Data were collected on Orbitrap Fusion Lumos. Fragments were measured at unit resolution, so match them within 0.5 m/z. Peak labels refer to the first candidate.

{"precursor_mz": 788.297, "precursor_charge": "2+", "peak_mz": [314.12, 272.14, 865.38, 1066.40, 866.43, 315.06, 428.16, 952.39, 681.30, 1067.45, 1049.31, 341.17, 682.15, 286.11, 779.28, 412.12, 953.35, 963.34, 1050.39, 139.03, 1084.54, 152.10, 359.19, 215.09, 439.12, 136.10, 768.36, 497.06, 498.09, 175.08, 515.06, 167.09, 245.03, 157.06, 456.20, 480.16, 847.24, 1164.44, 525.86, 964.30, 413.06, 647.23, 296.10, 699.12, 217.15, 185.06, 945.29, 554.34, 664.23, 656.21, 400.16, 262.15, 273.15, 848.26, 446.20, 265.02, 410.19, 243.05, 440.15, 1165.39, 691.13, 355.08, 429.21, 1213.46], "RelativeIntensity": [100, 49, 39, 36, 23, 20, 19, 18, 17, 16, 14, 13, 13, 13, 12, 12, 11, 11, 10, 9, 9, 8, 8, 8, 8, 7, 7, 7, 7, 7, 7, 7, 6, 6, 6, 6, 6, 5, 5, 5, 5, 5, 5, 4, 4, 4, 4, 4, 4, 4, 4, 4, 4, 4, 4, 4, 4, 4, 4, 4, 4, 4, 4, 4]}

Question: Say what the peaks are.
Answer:
157.06  y1-H2O
167.09  b2-H3PO4
175.08  y1
265.02  b2
272.14  y2
314.12  b3-H3PO4
341.17  y3-H3PO4
412.12  b3
428.16  b4-H3PO4
429.21  b4-H3PO4 M+1
439.12  y3
456.20  y4-H3PO4
515.06  b5-H3PO4
525.86  y9^2+
664.23  y5-H2O
681.30  y6-H3PO4
768.36  y7-H3PO4
865.38  y8-H3PO4
945.29  y8-H2O
952.39  y9-H3PO4
953.35  y9-H3PO4 M+1
963.34  y8
964.30  y8 M+1
1050.39  y9
1066.40  y10-H3PO4
1067.45  y10-H3PO4 M+1
1164.44  y10
1165.39  y10 M+1
1213.46  y11-H3PO4

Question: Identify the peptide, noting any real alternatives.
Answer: S[+79.9663]PFNSPSPQDS[+79.9663]PR (very likely) / S[+79.9663]PFNSPS[+79.9663]PQDSPR (long shot)

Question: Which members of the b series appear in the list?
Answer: b2 and b3.